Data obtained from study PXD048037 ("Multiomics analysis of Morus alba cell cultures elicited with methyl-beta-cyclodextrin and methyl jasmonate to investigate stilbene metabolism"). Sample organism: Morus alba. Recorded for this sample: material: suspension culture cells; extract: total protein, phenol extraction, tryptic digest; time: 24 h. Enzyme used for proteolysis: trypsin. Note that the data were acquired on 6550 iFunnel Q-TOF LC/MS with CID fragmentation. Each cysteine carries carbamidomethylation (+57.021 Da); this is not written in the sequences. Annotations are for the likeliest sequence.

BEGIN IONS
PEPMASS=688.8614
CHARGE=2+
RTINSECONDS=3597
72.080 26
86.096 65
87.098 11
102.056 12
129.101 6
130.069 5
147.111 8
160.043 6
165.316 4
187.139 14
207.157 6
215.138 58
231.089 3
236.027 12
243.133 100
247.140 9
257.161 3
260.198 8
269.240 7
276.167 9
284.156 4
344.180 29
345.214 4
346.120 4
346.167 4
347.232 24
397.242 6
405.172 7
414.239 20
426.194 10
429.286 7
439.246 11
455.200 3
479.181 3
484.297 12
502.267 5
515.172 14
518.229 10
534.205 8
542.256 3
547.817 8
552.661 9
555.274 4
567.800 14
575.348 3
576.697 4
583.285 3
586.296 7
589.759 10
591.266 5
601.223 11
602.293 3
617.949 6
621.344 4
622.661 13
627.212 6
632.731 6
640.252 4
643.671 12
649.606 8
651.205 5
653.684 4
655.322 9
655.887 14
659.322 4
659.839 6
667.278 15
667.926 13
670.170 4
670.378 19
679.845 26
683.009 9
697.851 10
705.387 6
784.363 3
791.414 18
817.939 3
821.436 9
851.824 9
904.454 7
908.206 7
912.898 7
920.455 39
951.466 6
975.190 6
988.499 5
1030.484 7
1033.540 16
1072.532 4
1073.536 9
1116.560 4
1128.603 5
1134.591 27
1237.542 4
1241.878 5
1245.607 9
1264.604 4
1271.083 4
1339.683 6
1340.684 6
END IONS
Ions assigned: V immonium = 72.08, L/I immonium = 86.10, L/I immonium isotope = 87.10, E immonium = 102.06, y(1)-H2O = 129.10, y(1) = 147.11, a(2) = 215.14, b(2) = 243.13, y(2) = 260.20, b(3) = 344.18, y(3) = 347.23, y(10)(2+) = 567.80, y(5) = 575.35, b(6)-H2O = 655.32, p-H2O(2+) = 679.85, b(7)-H2O = 784.36, y(7) = 791.41, y(8) = 920.46, b(9) = 1030.48, y(9) = 1033.54, y(10)-H2O = 1116.56, y(10) = 1134.59, y(11)-H2O = 1245.61
Assignment: IETLESEVESLK [confident, 99%]
Elemental formula: C59H101N13O24; Theoretical neutral mass: 1375.7082 Da; Error: +0.0 ppm; Bond coverage: 8 of 11; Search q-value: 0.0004; Observed mass: 1375.708 Da; Residues the ladder does not order: I1-E2, S6-E7, V8-E9